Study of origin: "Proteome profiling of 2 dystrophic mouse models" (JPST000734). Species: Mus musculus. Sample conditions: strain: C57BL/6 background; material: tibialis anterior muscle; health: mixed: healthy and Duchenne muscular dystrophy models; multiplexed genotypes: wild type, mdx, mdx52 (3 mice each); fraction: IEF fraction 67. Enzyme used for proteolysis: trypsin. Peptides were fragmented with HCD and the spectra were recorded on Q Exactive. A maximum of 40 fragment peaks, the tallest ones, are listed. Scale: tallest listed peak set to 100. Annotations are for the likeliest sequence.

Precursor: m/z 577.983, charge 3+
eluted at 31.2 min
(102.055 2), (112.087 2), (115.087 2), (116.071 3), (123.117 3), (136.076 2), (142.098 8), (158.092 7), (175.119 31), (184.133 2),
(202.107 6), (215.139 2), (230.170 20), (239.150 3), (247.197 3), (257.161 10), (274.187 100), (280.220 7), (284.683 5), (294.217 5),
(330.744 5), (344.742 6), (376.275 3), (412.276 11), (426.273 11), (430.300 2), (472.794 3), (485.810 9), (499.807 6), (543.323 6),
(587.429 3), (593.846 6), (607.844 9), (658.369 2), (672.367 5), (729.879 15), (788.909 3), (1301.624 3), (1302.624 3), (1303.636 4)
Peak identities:
ion	m/z
y1	175.119
y2	274.187
b1	587.429
b1^2	294.217
b2^2	344.742
b3^2	426.273
b4^2	499.807
b5^2	543.323
b6^2	607.844
b7^2	672.367
b8^2	729.879
y1-17	158.092
y2-17	257.161
Imm-E	102.055
Imm-R-17	112.087
Imm-Y	136.076
tag ion	230.170
Peptide call: (tmt)-K(tmt)TYFSEEDVR (0.99)
Chemical formula: C72[13C]8H124N16[15N]2O24
Monoisotopic mass: 1730.9245 Da
Share of listed intensity explained: 71%
Bond coverage: 9 of 9
Protein: NLR family member X1 (Nlrx1, Q3TL44)
Stretches of unproven order: none